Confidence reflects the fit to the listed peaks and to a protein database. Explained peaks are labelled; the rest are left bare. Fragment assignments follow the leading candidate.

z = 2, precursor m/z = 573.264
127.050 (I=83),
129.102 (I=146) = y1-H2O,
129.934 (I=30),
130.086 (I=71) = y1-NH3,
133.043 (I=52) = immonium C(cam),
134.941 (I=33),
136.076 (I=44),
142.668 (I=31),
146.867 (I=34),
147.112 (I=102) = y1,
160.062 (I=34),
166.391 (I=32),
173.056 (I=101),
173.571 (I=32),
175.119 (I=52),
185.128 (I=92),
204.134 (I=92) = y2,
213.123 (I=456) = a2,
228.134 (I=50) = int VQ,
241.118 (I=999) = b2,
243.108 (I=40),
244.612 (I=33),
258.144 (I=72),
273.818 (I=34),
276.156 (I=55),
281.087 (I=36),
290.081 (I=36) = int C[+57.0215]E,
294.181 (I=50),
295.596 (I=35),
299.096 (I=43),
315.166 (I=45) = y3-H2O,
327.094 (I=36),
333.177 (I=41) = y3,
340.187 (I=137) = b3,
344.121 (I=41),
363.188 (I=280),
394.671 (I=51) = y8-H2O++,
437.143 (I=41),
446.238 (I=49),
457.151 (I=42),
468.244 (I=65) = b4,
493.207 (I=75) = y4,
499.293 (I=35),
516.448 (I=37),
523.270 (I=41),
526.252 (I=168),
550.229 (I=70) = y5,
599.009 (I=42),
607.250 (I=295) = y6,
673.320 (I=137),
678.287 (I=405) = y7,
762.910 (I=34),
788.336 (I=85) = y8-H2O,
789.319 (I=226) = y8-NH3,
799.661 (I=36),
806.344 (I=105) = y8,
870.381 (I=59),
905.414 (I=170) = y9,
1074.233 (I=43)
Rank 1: [+26.0157]-VDVQAGGC[+57.0215]EGK
Match probability: 85%
Alternative assignments: none found
Monoisotopic mass: 1144.5183 Da
Intensity explained: 64%
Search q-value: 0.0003
Neutral mass: 1144.513 Da

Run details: Peptides were produced with trypsin as the protease. Measurements were performed with Q Exactive as the instrument.